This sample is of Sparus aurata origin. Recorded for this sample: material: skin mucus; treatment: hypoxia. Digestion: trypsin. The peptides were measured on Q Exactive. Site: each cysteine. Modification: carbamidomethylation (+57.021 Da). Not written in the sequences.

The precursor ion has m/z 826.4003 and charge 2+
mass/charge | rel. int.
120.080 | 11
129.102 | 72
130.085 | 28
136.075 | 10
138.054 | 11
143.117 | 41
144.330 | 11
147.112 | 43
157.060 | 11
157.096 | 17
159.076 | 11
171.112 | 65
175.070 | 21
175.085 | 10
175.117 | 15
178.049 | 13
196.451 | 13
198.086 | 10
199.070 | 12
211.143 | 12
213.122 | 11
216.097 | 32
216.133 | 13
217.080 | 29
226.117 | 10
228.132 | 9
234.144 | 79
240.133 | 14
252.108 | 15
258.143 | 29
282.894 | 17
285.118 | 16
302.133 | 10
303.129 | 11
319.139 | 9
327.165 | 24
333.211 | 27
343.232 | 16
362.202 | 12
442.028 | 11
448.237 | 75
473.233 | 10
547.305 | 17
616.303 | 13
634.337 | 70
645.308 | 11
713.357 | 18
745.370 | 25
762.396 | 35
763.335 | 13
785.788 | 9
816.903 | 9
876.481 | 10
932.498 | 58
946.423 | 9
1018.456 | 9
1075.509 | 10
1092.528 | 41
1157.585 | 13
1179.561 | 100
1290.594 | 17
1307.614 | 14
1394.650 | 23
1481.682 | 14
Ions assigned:
147.112,y1+
234.144,y2+
333.211,y3+
448.237,y4+
547.305,y5+
634.337,y6+
762.396,y7+
932.498,y9+
1092.528,y10+
1179.561,y11+
1307.614,y12+
1394.650,y13+
1481.682,y14+
171.112,b2+
258.143,b3+
473.233,b5+
1018.456,b10+
129.102,y1-H2O+
130.085,y1-NH3+
216.133,y2-H2O+
745.370,y7-NH3+
1075.509,y10-NH3+
1290.594,y12-NH3+
645.308,y12-H2O++
240.133,b3-H2O+
327.165,b4-H2O+
143.117,a2+
157.060,internal SS-H2O
159.076,internal AS
175.070,internal SS
198.086,internal SQ-H2O
216.097,internal SQ
285.118,internal SSQ-H2O
302.133,internal SVD
303.129,internal SSQ
Interpretation: VASSQSCGLQSVDVSK
Reliability: 99%
Close rivals: none found
PTMs: only the fixed ones; Formula: C66H114N20O27S; Source protein: ADP-dependent glucokinase (ADPGK, A0A671WY91); Protein positions: 409-424; Taxon: Sparus aurata; Neutral mass: 1650.786 Da; Order not fixed by the main ion series: V1-A2, G8-L9